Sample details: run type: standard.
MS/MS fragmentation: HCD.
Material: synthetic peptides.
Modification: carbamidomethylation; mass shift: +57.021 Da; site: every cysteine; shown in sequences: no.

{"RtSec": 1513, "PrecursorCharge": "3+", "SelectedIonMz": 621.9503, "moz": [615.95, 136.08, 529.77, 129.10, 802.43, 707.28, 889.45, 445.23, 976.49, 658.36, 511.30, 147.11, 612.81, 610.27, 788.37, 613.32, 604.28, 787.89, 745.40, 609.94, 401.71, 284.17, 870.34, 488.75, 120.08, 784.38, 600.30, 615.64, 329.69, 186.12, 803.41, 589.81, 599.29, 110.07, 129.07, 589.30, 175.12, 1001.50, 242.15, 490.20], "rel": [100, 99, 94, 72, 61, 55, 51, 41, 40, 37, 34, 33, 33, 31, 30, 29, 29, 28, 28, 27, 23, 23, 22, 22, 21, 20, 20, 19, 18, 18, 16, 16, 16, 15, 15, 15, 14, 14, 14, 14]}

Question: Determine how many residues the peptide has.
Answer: It contains 16 residues.

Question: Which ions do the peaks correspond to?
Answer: [(110.07, "immonium H"), (120.08, "immonium F"), (129.10, "y(1)-H2O"), (136.08, "immonium Y"), (147.11, "y(1)"), (186.12, "internal-GK"), (284.17, "y(2)"), (329.69, "y(5)^2"), (401.71, "y(7)^2"), (445.23, "y(8)^2"), (488.75, "y(9)^2"), (511.30, "y(4)"), (615.95, "p-H2O^3"), (658.36, "y(5)"), (707.28, "b(6)-H2O"), (745.40, "y(6)"), (787.89, "y(14)^2"), (802.43, "y(7)"), (870.34, "b(7)-H2O"), (889.45, "y(8)"), (976.49, "y(9)")]

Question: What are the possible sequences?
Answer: ECGKSYYSSGSFLNHK, probability 0.99

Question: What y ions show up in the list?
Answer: y1, y2, y4, y5, y6, y7, y8, y9 and y14.

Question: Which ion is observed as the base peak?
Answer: The peak at m/z 615.95 is the ion p-H2O^3, which here means the whole peptide after loss of water.

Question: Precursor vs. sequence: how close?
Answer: The expected m/z is 621.9492, making the error +1.8 ppm.

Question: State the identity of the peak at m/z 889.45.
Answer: At m/z 889.45 the ion is y(8), which denotes the last 8 residues (SGSFLNHK), charge 1+.